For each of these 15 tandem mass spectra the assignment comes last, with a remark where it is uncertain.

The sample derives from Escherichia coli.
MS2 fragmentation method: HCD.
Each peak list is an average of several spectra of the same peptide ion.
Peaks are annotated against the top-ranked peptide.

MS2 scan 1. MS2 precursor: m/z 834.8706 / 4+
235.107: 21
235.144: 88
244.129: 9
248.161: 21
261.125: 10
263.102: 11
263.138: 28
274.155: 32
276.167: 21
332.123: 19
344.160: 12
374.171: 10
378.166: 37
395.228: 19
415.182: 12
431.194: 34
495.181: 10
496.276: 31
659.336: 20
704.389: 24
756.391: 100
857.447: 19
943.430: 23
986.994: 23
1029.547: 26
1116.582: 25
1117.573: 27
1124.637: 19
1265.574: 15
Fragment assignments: y2 at 248.161; y3 at 395.228; y4 at 496.276; y5 at 659.336; y6 at 756.391; y7 at 857.447; b2 at 263.138; b3 at 378.166; a2 at 235.144; int FS at 235.107; int DK at 244.129; int PY at 261.125; int DF at 263.102
Assignment: YVDFSYVDGNEYVFMDKEDYTPYTFTK - very likely
Mods: none
Protein match: Elongation factor P-like protein (yeiP, P0A6N8)
Position in protein: 71-97

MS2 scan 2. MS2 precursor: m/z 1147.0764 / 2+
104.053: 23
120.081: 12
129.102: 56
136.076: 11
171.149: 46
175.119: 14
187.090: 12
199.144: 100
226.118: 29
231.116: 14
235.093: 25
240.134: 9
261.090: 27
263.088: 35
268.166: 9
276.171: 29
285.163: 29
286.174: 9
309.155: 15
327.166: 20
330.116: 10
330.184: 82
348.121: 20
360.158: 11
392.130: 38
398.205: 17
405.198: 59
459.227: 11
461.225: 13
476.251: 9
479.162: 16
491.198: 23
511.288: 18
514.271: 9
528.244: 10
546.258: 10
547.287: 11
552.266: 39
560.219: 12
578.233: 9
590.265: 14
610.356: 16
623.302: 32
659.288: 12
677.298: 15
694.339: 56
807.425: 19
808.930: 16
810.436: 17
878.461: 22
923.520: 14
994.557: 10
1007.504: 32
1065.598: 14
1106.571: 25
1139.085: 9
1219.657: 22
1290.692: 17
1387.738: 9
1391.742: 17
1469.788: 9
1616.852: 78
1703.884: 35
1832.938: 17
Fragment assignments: y3 at 405.198; y4 at 552.266; y5 at 623.302; y6 at 694.339; y7 at 807.425; y8 at 878.461; y9 at 1007.504; y10 at 1106.571; y11 at 1219.657; y12 at 1290.692; y13 at 1391.742; y15 at 1616.852; y15^2+ at 808.930; y16 at 1703.884; y17 at 1832.938; b2 at 199.144; b3 at 330.184; b4 at 461.225; b5 at 590.265; b6 at 677.298; b6-H2O at 659.288; a2 at 171.149; int PQ at 226.118; int VM at 231.116; int MM-CO at 235.093; int ME at 261.090; int MM at 263.088; int TAL-H2O at 268.166; int FK at 276.171; int TAL at 286.174; int PQT-H2O at 309.155; int PQT at 327.166; int MES-H2O at 330.116; int MES at 348.121; int MME at 392.130; int PQTA at 398.205; int AFKE at 476.251; int MMES at 479.162; int VMME at 491.198; int PQTAL at 511.288; int PQTALV at 610.356; imm M at 104.053; imm F at 120.081
Assignment: VVMMESPQTALVEAIAAFKEE - near certain
Mods: none

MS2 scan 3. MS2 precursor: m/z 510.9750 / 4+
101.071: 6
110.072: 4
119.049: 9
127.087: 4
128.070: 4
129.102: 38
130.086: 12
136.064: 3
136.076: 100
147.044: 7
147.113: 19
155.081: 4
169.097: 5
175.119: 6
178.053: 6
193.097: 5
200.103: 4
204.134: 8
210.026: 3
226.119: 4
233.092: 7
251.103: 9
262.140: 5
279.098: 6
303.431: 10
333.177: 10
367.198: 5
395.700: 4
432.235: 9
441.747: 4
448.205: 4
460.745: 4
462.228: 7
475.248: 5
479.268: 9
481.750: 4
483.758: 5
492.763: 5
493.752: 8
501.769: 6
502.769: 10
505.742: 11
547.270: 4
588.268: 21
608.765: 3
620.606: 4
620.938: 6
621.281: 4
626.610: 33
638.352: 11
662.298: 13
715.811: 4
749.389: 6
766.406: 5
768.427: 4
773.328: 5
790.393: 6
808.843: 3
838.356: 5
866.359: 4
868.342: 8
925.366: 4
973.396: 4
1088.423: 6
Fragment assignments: y1 at 147.113; y2 at 262.140; y3 at 333.177; y4 at 448.205; y5 at 547.270; y6 at 662.298; y7 at 790.393; y7^2+ at 395.700; y9^2+ at 505.742; y16^3+ at 588.268; y17^3+ at 626.610; b2 at 279.098; b10 at 1088.423; y1-H2O at 129.102; y1-NH3 at 130.086; a2 at 251.103; imm Y at 136.076
Assignment: YDSYRGSSDGYKDVDADK - near certain
Mods: none

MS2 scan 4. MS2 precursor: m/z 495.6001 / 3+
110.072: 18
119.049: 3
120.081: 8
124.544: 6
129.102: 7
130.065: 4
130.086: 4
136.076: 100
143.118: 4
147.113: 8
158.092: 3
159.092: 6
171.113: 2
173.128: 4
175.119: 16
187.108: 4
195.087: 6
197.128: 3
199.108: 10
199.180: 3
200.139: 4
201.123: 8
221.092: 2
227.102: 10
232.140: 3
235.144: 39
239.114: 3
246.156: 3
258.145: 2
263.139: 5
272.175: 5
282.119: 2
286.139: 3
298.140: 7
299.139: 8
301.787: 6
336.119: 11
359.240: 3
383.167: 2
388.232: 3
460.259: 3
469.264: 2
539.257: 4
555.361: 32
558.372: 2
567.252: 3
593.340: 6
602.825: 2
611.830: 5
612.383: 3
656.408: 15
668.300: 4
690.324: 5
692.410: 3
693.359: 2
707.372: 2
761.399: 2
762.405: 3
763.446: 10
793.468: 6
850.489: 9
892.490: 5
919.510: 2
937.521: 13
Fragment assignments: y1 at 175.119; y2 at 246.156; y3 at 359.240; y5 at 555.361; y6 at 656.408; y7 at 793.468; y8 at 850.489; y9 at 937.521; y9^2+ at 469.264; y12^2+ at 611.830; y13^2+ at 693.359; b2 at 263.139; y1-NH3 at 158.092; y7-H2O^2+ at 388.232; y9-H2O at 919.510; y9-H2O^2+ at 460.259; y12-H2O^2+ at 602.825; a2 at 235.144; int TP-CO at 171.113; int IS-CO at 173.128; int GH at 195.087; int PV at 197.128; int TP at 199.108; int IS at 201.123; int YG at 221.092; int HT at 239.114; int ISG at 258.145; int SGH at 282.119; int GDI at 286.139; int YGD at 336.119; int SGHT at 383.167; imm H at 110.072; imm Y at 136.076
Assignment: VYGDISGHTPVLAR - near certain
Mods: none
Protein match: GTP cyclohydrolase-2 (ribA, P0A7I7)
Position in protein: 36-49

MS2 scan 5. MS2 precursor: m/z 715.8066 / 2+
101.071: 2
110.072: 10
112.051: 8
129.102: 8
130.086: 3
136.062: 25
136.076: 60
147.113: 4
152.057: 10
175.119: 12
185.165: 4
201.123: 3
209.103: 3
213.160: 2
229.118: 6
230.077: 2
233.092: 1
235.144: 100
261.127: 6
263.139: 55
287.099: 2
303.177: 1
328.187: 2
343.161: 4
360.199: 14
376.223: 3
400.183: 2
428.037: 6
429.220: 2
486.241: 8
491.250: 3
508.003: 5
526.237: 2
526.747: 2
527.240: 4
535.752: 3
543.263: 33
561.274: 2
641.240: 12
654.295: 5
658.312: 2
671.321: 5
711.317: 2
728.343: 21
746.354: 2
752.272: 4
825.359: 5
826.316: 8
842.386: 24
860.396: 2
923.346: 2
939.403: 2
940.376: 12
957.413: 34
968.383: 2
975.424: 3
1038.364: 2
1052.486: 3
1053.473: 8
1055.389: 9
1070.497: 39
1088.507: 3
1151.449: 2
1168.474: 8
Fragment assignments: y1 at 175.119; y2 at 303.177; y3 at 360.199; y6 at 641.240; y8 at 826.316; y10 at 1055.389; y11 at 1168.474; b2 at 263.139; b3 at 376.223; b4 at 491.250; y4-H3PO4 at 429.220; y5-H3PO4 at 486.241; y6-H3PO4 at 543.263; y7-H3PO4 at 671.321; y7-NH3 at 752.272; y8-H3PO4 at 728.343; y9-H3PO4 at 842.386; y10-H3PO4 at 957.413; y10-NH3 at 1038.364; y11-H3PO4 at 1070.497; y11-NH3 at 1151.449; y11-H3PO4^2+ at 535.752; a2 at 235.144; int VL-CO at 185.165; int LD-CO at 201.123; int VL at 213.160; int LD at 229.118; int DN at 230.077; int DNG at 287.099; int VLD at 328.187; int LDN at 343.161; int LDNG at 400.183; imm Q at 101.071; imm Y at 136.076
Assignment: YVLDNGQGGS[Phospho]GQR - near certain
Mods: phosphorylation on S10
Protein match: Tryptophan biosynthesis protein TrpCF (trpC, P00909)
Position in protein: 377-389

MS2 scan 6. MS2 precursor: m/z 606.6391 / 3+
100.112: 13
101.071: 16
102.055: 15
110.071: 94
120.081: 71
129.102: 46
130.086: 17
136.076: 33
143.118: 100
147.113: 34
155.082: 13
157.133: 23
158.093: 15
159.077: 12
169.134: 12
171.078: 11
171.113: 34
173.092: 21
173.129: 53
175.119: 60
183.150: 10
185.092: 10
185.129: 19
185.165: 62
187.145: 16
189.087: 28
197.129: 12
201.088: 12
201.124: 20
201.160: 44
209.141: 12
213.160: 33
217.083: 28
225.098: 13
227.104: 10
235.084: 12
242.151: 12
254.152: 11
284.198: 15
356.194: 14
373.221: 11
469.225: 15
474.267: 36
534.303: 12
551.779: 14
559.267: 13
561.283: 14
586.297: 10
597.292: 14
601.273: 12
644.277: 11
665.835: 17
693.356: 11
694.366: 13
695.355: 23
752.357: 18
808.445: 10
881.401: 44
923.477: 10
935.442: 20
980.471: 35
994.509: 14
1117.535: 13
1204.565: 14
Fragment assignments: y1 at 175.119; y3 at 373.221; y4 at 474.267; y6 at 752.357; y7 at 881.401; y8 at 980.471; y9 at 1117.535; y9^2+ at 559.267; y10 at 1204.565; b2 at 171.113; y1-NH3 at 158.093; y3-NH3 at 356.194; b3-H2O at 254.152; a2 at 143.118; imm E at 102.055; imm H at 110.071; imm Y at 136.076
Assignment: GITINT[Methyl]SHVEYDTPTR - near certain
Mods: methylation on T6

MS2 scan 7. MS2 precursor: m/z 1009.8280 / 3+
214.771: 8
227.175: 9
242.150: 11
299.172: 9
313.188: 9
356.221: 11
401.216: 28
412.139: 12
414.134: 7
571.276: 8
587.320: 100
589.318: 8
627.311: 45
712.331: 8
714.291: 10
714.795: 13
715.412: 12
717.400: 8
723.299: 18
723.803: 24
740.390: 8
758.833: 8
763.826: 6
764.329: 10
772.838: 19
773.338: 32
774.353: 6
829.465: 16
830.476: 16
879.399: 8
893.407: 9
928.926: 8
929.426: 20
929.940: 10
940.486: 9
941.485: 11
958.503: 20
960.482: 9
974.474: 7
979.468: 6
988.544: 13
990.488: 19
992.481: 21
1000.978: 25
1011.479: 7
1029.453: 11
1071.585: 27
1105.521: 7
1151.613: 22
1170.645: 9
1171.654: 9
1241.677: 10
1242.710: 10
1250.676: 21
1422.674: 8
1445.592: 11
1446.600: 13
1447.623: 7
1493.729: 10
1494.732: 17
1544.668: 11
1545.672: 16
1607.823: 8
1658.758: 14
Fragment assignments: y5 at 587.320; y6 at 715.412; y7 at 829.465; y8 at 958.503; y9 at 1071.585; y10 at 1170.645; y11 at 1241.677; b13 at 1446.600; b13^2+ at 723.803; b14 at 1545.672; b14^2+ at 773.338; b15 at 1658.758; b17^2+ at 929.426; y8-H2O at 940.486; y8-NH3 at 941.485; b13-H2O^2+ at 714.795; b14-H2O^2+ at 764.329; int QAV at 299.172; int IQA at 313.188; y7 M+1 at 830.476; b17^2+ M+1 at 929.940; y10 M+1 at 1171.654; b13 M+1 at 1447.623
Assignment: YATDDN[Deamidated]NHEGTLNVIQAVLENKPPFNL - long shot / YATDDNN[Deamidated]HEGTLNVIQAVLENKPPFNL - long shot / YATDDNNHEGTLN[Deamidated]VIQAVLENKPPFNL - long shot
Too few site-determining ions to place the modification firmly.

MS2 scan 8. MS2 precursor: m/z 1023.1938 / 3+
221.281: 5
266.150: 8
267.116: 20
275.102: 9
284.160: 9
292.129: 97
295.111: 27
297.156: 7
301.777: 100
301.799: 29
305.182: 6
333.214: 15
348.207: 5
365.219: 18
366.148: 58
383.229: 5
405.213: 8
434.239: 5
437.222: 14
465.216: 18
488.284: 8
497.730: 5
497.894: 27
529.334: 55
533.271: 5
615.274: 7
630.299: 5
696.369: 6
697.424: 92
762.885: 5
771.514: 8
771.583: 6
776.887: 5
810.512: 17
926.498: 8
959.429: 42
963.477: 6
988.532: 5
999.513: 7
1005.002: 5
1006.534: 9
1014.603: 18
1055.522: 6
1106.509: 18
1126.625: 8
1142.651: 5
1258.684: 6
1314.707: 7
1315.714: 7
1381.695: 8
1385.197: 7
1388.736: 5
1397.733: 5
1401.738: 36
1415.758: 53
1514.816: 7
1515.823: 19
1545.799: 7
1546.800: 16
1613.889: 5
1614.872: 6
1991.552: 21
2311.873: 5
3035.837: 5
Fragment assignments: y3 at 333.214; y5 at 529.334; y7 at 697.424; y8 at 810.512; y10 at 1014.603; y11 at 1142.651; y13 at 1314.707; y14 at 1401.738; y15 at 1514.816; y16 at 1613.889; y26^2+ at 1388.736; b2 at 292.129; b3 at 405.213; b4 at 533.271; b2-NH3 at 275.102; int PAP at 266.150; int PVS at 284.160; int PLH at 348.207; int PAPV at 365.219; int PVSV at 383.229; y13 M+1 at 1315.714; y16 M+1 at 1614.872
Assignment: YQLQMN[Deamidated]DGRPLHVISGDQGFLPAPVSVK - toss-up / YQLQMNDGR[Deamidated]PLHVISGDQGFLPAPVSVK - long shot
Too few site-determining ions to place the modification firmly.
Protein match: Cell division protein FtsP (ftsP, P26648)
Position in protein: 242-269

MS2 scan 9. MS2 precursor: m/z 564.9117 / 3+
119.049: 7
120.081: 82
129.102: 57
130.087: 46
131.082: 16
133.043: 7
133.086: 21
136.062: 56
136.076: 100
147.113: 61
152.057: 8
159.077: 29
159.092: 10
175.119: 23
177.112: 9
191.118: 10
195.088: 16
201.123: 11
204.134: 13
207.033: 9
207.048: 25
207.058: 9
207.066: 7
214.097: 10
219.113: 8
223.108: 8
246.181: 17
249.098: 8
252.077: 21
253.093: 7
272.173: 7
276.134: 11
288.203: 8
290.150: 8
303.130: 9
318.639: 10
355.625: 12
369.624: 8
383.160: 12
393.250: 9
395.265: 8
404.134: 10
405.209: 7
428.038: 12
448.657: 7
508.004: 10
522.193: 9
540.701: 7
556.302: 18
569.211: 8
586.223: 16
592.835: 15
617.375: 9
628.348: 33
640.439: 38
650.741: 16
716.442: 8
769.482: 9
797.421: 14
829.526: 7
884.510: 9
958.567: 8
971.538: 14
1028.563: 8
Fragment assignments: y1 at 147.113; y2 at 246.181; y3 at 393.250; y6 at 797.421; b5^2+ at 369.624; b7^2+ at 448.657; b8^2+ at 522.193; b9^2+ at 586.223; b10^2+ at 650.741; y1-H2O at 129.102; y1-NH3 at 130.087; b6-H2O^2+ at 404.134; imm F at 120.081; imm Y at 136.076
Assignment: YGH[Phospho]YHSAFQEFVK - near certain
Mods: phosphorylation on H3
Protein match: Protoporphyrinogen IX dehydrogenase [quinone] (hemG, P0ACB4)
Position in protein: 59-71

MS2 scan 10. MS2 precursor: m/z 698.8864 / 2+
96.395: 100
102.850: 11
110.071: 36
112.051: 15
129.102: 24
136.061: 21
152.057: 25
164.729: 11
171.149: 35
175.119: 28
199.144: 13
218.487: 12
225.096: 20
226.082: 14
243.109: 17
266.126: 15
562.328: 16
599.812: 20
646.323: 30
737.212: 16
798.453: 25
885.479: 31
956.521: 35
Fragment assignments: y1 at 175.119; y5 at 562.328; y7 at 798.453; y8 at 885.479; y9 at 956.521; y11^2+ at 599.812; b2 at 199.144; a2 at 171.149; int SH at 225.096; int NQ at 243.109; imm H at 110.071
Assignment: VVNQASHVSAKTR - near certain
Mods: none
Protein match: Lactose operon repressor (lacI, P03023)
Position in protein: 23-35

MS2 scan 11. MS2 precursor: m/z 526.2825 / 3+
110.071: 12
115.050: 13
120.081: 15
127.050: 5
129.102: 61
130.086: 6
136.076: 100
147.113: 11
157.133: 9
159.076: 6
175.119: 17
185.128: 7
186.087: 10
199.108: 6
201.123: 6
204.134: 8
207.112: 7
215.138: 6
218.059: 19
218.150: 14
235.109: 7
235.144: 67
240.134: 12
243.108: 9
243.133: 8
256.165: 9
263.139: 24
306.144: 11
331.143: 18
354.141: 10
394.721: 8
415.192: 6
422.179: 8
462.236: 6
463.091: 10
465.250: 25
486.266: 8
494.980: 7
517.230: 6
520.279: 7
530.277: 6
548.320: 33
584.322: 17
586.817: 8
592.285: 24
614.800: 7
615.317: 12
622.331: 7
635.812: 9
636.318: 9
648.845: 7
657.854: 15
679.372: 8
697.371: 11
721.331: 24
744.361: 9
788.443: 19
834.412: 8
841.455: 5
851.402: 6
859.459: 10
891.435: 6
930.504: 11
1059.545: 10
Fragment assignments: y2 at 218.150; y9 at 859.459; y10 at 930.504; y11 at 1059.545; y11^2+ at 530.277; y12^2+ at 586.817; y13^2+ at 622.331; y14^2+ at 657.854; b2 at 263.139; y2-NH3 at 201.123; y9-H2O at 841.455; y14-H2O^2+ at 648.845; a2 at 235.144; precursor-H2O^3+ at 520.279; int AAI at 256.165; int YAA at 306.144; imm Y at 136.076
Assignment: VYAAIEAGDKAAAQKA - very likely
Mods: none
Protein match: Small ribosomal subunit protein bS20 (rpsT, P0A7U7)
Position in protein: 35-50

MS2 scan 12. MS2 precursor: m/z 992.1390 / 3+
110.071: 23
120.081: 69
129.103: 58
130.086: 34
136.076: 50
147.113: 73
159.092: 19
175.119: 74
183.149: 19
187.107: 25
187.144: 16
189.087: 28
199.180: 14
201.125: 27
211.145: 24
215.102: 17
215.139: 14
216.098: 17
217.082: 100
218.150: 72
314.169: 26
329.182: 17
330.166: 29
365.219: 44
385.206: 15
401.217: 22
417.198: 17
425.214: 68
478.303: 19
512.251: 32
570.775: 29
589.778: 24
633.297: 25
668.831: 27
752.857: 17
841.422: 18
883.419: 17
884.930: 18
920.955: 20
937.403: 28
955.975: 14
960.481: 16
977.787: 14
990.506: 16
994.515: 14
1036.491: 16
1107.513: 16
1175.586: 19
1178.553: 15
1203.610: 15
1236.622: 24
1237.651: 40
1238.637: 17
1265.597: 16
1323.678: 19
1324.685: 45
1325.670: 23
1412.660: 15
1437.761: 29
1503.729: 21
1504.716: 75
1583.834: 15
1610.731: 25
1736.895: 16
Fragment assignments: y1 at 175.119; y3 at 425.214; y7 at 937.403; y9 at 1107.513; y10 at 1178.553; y10^2+ at 589.778; y11^2+ at 633.297; y12 at 1412.660; y14 at 1610.731; y17^2+ at 960.481; b12 at 1265.597; int SAAV at 329.182; imm F at 120.081; imm Y at 136.076
Assignment: DVVAYAVQNGIPVPTFSAAVAYYDSYR plus a potassium ion in place of a proton (+37.956 Da), site not determined - very likely
Protein match: 6-phosphogluconate dehydrogenase, decarboxylating (gnd, P00350)
Position in protein: 406-432

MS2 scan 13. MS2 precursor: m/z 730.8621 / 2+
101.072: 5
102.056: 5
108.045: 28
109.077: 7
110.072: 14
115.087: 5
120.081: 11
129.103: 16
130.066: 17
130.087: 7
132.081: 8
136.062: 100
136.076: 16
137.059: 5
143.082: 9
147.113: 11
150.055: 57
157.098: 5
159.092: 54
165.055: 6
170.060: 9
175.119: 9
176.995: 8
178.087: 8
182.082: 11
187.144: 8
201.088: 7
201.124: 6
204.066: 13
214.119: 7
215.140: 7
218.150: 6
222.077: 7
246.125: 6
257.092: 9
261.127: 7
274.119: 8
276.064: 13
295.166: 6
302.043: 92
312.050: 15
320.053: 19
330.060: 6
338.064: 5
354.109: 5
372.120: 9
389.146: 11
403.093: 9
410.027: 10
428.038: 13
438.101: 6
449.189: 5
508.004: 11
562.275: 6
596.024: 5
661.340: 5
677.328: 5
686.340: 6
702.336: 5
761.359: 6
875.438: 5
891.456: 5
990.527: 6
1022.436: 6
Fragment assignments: y1 at 182.082; y2 at 295.166; y6 at 761.359; b2 at 274.119; b3 at 389.146; a2 at 246.125; imm H at 110.072; imm Y at 136.076; imm W at 159.092
Assignment: WSDVVIHNNTLY - very likely
Mods: none
Protein match: RutC family protein YoaB (yoaB, P0AEB7)
Position in protein: 12-23

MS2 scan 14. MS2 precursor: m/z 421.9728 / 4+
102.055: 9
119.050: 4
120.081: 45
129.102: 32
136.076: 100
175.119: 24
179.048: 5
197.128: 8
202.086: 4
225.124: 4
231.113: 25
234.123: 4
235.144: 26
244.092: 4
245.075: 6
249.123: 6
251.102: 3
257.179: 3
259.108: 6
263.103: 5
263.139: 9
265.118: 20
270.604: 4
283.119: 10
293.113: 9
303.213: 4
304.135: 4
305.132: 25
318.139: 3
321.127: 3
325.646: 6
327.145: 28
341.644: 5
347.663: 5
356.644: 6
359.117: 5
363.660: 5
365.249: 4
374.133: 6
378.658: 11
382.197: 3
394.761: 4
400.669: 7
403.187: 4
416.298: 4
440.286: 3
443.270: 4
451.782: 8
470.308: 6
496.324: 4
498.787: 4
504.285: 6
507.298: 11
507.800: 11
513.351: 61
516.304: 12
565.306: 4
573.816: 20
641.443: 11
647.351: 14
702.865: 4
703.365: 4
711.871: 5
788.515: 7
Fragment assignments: y1 at 175.119; y2 at 303.213; y3 at 416.298; y4 at 513.351; y4^2+ at 257.179; y5 at 641.443; y6 at 788.515; y6^2+ at 394.761; y7^2+ at 451.782; y8^2+ at 516.304; y9^2+ at 573.816; y10^2+ at 647.351; y11^2+ at 711.871; b2 at 263.139; y4-NH3 at 496.324; y7-NH3^2+ at 443.270; y8-H2O^2+ at 507.298; y9-NH3^2+ at 565.306; y11-H2O^2+ at 702.865; y11-NH3^2+ at 703.365; a2 at 235.144; int EN at 244.092; int DE at 245.075; int FD at 263.103; int YE-CO at 265.118; int YE at 293.113; int DEN at 359.117; imm E at 102.055; imm F at 120.081; imm Y at 136.076; y8-H2O^2+ M+1 at 507.800
Assignment: VYEFDENFKPLKR - near certain
Mods: none
Protein match: 2,3-bisphosphoglycerate-dependent phosphoglycerate mutase (gpmA, P62707)
Position in protein: 215-227

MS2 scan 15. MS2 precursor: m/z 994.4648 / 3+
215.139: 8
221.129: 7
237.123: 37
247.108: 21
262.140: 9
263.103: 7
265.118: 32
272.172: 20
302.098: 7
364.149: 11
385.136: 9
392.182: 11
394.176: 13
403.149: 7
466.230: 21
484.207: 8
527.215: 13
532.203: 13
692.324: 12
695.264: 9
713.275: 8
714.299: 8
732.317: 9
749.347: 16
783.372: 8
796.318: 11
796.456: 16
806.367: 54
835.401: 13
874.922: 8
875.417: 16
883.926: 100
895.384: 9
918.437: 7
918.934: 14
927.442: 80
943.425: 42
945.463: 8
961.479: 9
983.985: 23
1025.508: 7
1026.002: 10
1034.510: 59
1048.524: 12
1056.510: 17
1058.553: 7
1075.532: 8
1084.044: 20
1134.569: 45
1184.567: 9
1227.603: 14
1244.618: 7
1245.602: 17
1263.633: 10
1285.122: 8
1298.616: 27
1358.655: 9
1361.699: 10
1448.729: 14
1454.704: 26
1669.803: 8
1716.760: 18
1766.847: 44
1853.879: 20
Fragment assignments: y2 at 262.140; y4 at 466.230; y6 at 692.324; y7 at 749.347; y8 at 806.367; y9 at 943.425; y10 at 1056.510; y11 at 1184.567; y12 at 1298.616; y14 at 1454.704; b2 at 265.118; b4 at 527.215; b6 at 713.275; y3-NH3 at 392.182; y7-NH3 at 732.317; y15-H2O^2+ at 783.372; y17-H2O^2+ at 875.417; y18-H2O^2+ at 918.934; y20-H2O^2+ at 1026.002; y21-H2O^2+ at 1075.532; b2-H2O at 247.108; b3-H2O at 394.176; b6-H2O at 695.264; b7-H2O at 796.318; b8-H2O at 895.384; a2 at 237.123; int DGE at 302.098; int TFD at 364.149; int DGET at 403.149
Assignment: YTFDGETVTLSPSQ[Deamidated]GVNQLHGGPEGFDK - very likely
Mods: deamidation on Q14
Protein match: Aldose 1-epimerase (galM, P0A9C3)
Position in protein: 85-112